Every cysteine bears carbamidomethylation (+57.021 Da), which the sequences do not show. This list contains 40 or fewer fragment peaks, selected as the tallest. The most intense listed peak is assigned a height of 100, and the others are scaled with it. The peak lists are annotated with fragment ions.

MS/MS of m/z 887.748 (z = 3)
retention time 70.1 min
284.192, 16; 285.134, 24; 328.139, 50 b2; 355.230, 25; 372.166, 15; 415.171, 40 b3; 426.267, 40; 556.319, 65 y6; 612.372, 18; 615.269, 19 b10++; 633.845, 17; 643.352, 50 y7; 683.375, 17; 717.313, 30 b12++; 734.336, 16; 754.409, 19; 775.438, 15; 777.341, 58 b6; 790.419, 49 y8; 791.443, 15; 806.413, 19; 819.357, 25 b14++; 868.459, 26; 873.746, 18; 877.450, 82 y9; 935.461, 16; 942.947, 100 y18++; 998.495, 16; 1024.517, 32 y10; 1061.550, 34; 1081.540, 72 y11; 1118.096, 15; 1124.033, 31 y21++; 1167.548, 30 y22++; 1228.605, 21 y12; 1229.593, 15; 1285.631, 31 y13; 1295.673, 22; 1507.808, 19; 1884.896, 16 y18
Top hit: (carb)-FHSPQHPPEEFGFGFSFSPGGGIR [99%]
Mods: carbamylation on the N-terminus
Calculated monoisotopic mass: 2660.2197 Da
Backbone bonds with an ion: 12 of 23
Precursor neutral mass: 2660.222 Da
Order taken from the database: F1-H2, P4-H6, P7-E10, P19-R24

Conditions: The sample derives from Homo sapiens. Recorded for this sample: strain: BT-474; material: cultured breast cancer cells; extract: full proteome, hydrophilic strong anion exchange fractionation; fraction: 14. Digestion: trypsin. Fragmentation method: HCD.